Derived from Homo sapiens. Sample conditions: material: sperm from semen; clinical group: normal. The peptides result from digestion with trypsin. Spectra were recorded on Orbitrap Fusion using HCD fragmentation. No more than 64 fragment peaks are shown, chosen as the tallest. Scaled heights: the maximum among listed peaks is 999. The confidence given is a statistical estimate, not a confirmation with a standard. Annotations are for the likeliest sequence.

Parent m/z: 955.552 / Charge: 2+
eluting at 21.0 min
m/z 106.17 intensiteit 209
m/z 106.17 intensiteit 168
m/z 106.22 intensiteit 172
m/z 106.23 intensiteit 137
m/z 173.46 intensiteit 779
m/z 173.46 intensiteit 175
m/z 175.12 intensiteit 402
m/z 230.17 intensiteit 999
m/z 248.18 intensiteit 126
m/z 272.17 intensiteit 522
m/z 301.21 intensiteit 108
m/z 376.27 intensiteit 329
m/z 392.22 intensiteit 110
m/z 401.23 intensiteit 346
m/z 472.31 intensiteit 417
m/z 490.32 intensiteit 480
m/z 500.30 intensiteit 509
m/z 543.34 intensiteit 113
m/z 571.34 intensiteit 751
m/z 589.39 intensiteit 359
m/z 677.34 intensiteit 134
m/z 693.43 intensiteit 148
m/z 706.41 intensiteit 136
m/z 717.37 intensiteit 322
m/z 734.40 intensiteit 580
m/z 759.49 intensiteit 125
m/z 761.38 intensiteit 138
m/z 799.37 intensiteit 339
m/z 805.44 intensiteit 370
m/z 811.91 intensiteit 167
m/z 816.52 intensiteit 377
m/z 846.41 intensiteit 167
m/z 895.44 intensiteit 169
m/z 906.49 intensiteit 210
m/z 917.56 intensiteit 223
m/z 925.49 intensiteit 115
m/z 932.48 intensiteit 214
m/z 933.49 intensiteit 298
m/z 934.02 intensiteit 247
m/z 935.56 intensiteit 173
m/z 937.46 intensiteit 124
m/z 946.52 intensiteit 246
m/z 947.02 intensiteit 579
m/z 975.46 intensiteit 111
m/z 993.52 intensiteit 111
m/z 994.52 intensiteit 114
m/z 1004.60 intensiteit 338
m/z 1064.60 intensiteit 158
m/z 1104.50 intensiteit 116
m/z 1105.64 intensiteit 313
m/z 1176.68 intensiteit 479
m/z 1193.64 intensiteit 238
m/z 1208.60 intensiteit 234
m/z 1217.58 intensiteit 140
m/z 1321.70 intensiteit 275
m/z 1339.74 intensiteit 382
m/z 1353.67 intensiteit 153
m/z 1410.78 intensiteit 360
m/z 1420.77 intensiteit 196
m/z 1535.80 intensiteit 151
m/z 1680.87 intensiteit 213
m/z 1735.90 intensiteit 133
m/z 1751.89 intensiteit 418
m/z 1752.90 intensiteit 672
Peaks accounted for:
y1 +K[+229.1629]	376.27
y2 +N	490.32
y3 +V	589.39
y5 +GI	759.49
y6 +G	816.52
y7 +T	917.56
y8 +S	1004.60
y9 +T	1105.64
y10 +A	1176.68
y11 +Y	1339.74
y12 +A	1410.78
b2 +[+229.1629]-GN	401.23
b3 +V	500.30
b4 +A	571.34
b5 +Y	734.40
b6 +A	805.44
b7 +T	906.49
b8 +S	993.52
b11 +TGG	1208.60
b12 +I	1321.70
b13 +V	1420.77
b5-NH3	717.37
a3	472.31
a4	543.34
a5	706.41
p-NH3++	947.02
whole tag	230.17
b8 M+1	994.52
Interpretation: [+229.1629]-GNVAYATSTGGIVNK[+229.1629], very likely
Calculated mass: 1909.0675 Da; Matched intensity: 55%; Backbone bonds with an ion: 13 of 14; Protein: Isoaspartyl peptidase/L-asparaginase (ASRGL1, Q7L266); Position in protein: 178-192; Taxon: Homo sapiens; Neutral mass: 1909.089 Da